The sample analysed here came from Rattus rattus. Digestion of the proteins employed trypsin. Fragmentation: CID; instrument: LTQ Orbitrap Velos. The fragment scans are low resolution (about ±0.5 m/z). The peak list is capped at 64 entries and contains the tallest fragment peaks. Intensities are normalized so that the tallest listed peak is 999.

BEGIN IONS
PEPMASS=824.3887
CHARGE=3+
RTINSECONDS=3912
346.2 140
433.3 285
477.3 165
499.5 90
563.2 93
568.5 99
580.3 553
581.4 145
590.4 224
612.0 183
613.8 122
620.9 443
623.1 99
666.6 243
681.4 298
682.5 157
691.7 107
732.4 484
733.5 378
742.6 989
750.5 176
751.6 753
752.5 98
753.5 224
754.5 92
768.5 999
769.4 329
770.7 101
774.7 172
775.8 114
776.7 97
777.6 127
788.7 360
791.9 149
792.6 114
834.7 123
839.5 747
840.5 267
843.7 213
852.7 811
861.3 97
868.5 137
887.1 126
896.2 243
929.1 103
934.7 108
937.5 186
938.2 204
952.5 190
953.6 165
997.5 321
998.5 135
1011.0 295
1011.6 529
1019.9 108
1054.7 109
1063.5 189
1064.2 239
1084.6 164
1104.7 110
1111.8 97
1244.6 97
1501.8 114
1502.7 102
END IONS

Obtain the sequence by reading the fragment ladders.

The precursor ion (m/z 824.3887, charge 3+) has a neutral mass of 2470.144 Da.

y series, C-terminal end first, starting from the mass of water plus a proton (19.018):
y(n) 346.2: +327.2 = an unresolved gap
y(n) 433.3: +87.1 = S
y(n) 580.3: +147.0 = F
y(n) 681.4: +101.1 = T
y(n) 768.5: +87.1 = S
y(n) 839.5: +71.0 = A
y(n) 952.5: +113.0 = L/I
From the last y ion to the intact peptide (MH+): 1518.7 = an unresolved gap

b series | from N-terminus | start H+ (1.007):
b2 477.3: +476.3 = perhaps A + T, or D + G, after taking off the terminal +304.21 (order unknown)
b3 590.4: +113.1 = L/I
b4 753.5: +163.1 = Y
b5 868.5: +115.0 = D
b6 997.5: +129.0 = E
b7 1084.6: +87.1 = S
b8 1244.6: +160.0 = C(+57.02)

The complement of y 952.5 lies 275.1 from b 1244.6: perhaps C(+57.02) + D, or F + Q, or M(+15.99) + Q (order unknown)

Putting the steps together: <476.3>LYDESC[+57.0215]<275.1>LASTFS<327.2>. This is not a full sequence. I and L are not distinguished.

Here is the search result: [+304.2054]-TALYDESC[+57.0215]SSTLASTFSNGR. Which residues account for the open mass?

476.3 Da is [+304.2054]-TA, whose residues add up to 476.290.
275.1 Da is SST, whose residues add up to 275.112.
327.2 Da is NGR, whose residues add up to 327.166.
Whole peptide: calculated 2470.159 Da, measured 2470.144.

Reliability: 0.99
Assigned peaks: 768.5 (y7) | 852.7 (b13 2+) | 751.6 (b11-H2O 2+) | 839.5 (y8) | 580.3 (y5) | 769.4 (y7 isotope) | 997.5 (b6) | 681.4 (y6) | 1011.0 (b16-H2O 2+) | 433.3 (y4) | 840.5 (y8 isotope) | 896.2 (b14 2+) | 590.4 (b3) | 753.5 (b4) | 843.7 (b13-H2O 2+) | 952.5 (y9) | 1063.5 (b17 2+) | 937.5 (b15-H2O 2+) | 477.3 (b2) | 1084.6 (b7) | 682.5 (y6 isotope) | 581.4 (y5 isotope) | 346.2 (y3) | 868.5 (b5) | 998.5 (b6 isotope) | 887.1 (b14-H2O 2+) | 1501.8 (b11-H2O) | 1054.7 (b17-H2O 2+) | 1502.7 (b11-H2O isotope) | 1244.6 (b8) | 1111.8 (b18-H2O 2+) | 754.5 (b4 isotope)